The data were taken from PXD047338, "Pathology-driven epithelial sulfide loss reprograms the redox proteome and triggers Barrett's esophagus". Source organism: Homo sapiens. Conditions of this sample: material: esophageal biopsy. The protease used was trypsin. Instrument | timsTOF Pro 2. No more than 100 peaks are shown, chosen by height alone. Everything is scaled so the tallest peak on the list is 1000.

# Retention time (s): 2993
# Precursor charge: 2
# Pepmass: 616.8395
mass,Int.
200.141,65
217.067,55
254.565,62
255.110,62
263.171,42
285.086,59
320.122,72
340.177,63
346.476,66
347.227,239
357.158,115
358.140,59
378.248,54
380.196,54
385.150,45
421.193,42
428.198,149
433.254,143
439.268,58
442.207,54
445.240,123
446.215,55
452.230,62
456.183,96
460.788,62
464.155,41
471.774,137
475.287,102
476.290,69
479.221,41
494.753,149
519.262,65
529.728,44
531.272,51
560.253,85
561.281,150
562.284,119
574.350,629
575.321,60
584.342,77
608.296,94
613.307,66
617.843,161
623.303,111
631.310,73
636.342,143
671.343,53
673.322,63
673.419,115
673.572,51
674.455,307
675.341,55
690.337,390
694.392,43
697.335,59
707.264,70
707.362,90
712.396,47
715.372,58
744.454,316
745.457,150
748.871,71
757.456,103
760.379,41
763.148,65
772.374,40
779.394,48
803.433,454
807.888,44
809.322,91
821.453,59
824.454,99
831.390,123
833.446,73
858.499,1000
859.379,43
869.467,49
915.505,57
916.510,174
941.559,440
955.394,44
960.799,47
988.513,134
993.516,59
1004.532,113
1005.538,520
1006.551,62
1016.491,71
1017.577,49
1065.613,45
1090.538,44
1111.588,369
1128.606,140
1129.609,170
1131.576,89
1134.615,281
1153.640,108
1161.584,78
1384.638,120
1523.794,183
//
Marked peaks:
- 200.14: a2
- 347.23: y3
- 357.16: b3-18
- 358.14: b3-17
- 475.29: y4
- 476.29: y4 iso1
- 494.75: y9-17^2
- 560.25: b5
- 574.35: y5
- 673.42: y6
- 744.45: y7
- 745.46: y7 iso1
- 858.50: y8
- 988.51: y9-17
- 1005.54: y9
Hits:
* NLM[+15.9949]NAVVQTVK (prob. 0.99)
Calculated mass: 1231.6595 Da
Bonds covered: 7 of 10
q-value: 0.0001
Neutral mass: 1231.664 Da
Residues whose order the peaks leave open: N1-L2, T9-K11